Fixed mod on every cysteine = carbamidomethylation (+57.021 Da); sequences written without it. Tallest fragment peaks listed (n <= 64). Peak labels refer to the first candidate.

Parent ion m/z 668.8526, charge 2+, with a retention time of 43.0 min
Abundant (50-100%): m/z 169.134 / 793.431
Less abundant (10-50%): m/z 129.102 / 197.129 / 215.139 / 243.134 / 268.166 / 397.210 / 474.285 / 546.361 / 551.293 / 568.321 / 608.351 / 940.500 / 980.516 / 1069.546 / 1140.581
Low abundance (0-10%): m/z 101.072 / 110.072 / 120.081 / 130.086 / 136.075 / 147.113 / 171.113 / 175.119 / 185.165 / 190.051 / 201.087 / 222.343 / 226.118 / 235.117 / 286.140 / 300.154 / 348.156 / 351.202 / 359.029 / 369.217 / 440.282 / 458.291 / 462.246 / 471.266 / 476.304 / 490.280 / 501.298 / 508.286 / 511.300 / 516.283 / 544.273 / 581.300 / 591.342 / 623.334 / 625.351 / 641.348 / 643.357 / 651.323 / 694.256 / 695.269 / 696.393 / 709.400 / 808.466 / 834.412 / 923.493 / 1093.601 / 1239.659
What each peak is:
y1 175.119
y5 471.266
y6 568.321
y8 793.431
y9 940.500
y10 1069.546
y11 1140.581
y12 1239.659
b2 197.129
b3 268.166
b4 397.210
b5 544.273
y6-NH3 551.293
a2 169.134
a5 516.283
VA internal 171.113
AE internal 201.087
PQ internal 226.118
VAE internal 300.154
AEF internal 348.156
Imm-Q 101.072
Imm-F 120.081
Top hit: PVAEFPQPPGAAR
Confidence in the match: 99%
PTMs: none
Error: -2.2 ppm
Matched intensity: 60%
Protein match: Phosphopantothenate--cysteine ligase (PPCS, Q9HAB8)
Residues: 6-18

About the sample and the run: The analysed material came from Homo sapiens. Conditions of this sample: material: liver tissue; method: LC-MS/MS, Q Exactive HF. Precursor fragmentation: HCD.